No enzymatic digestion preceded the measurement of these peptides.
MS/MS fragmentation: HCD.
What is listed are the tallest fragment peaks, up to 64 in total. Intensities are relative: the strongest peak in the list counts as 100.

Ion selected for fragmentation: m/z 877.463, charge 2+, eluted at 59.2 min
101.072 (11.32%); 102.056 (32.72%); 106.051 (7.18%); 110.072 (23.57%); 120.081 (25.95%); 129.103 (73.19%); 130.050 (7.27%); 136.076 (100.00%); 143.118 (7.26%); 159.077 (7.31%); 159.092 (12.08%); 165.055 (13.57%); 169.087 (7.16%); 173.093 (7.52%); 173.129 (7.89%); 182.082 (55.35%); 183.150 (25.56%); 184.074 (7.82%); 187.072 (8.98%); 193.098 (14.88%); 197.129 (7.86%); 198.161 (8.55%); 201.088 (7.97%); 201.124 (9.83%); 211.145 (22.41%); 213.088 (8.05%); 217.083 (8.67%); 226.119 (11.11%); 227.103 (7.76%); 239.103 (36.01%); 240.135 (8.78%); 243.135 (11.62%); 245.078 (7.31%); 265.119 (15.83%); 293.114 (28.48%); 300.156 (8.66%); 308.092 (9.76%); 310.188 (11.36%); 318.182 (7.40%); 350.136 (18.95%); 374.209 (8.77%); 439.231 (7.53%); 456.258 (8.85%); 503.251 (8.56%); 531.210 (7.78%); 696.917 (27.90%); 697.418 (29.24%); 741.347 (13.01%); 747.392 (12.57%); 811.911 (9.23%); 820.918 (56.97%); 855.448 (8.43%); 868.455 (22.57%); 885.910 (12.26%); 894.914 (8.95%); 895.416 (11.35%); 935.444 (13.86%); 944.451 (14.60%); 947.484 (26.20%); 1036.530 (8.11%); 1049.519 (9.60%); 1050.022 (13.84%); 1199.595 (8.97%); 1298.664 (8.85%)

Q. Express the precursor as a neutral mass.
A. The neutral mass is 1752.911 Da, from (m/z − 1.00728) × 2.

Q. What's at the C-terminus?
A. Leucine or isoleucine, written L/I.

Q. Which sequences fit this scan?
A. [Acetyl]-SGLRVYSTSVTGSREI, probability 99%

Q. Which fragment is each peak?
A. 102.056 (a1) | 130.050 (b1) | 136.076 (immonium Y) | 159.077 (a2) | 187.072 (b2) | 243.135 (y2-18) | 300.156 (b3) | 439.231 (b4-17) | 456.258 (b4) | 747.392 (b14^2) | 811.911 (b15^2) | 868.455 (precursor-18^2) | 1036.530 (y10) | 1199.595 (y11) | 1298.664 (y12)

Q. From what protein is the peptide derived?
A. SH3 domain-binding glutamic acid-rich-like protein 3 (Sh3bgrl3, Q91VW3), residues 2 to 17.